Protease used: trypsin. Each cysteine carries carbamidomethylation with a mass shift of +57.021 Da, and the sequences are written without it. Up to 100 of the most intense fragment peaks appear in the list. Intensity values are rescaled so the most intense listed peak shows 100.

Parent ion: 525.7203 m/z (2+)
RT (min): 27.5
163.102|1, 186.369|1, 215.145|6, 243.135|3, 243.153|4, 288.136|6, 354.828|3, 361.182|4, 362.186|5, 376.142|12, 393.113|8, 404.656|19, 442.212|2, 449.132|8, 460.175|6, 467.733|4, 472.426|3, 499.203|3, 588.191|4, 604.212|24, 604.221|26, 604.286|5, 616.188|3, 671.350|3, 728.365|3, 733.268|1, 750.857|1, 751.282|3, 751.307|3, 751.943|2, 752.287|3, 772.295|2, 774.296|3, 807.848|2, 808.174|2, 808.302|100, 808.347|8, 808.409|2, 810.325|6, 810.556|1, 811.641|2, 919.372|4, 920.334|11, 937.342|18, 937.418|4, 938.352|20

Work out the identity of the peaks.
361.182 -> y3 +GER, 604.212 -> y4 +Y[Phospho], 751.282 -> y5 +F, 376.142 -> y5^2+, 808.302 -> y6 +G, 404.656 -> y6^2+, 937.342 -> y7 +E, 243.135 -> b2 +LE, 733.268 -> y5-H2O, 460.175 -> y7-H2O^2+, 938.352 -> y7 iso1

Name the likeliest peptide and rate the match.
LEGFY[Phospho]GER
How sure: 99%
Other contenders: n/a

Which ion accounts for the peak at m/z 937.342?
mz=937.342; ion=y7; description=the last 7 residues (EGFYGER), charge 1+

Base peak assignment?
The peak at m/z 808.302 comes from y6, that is, the last 6 residues (GFYGER), charge 1+.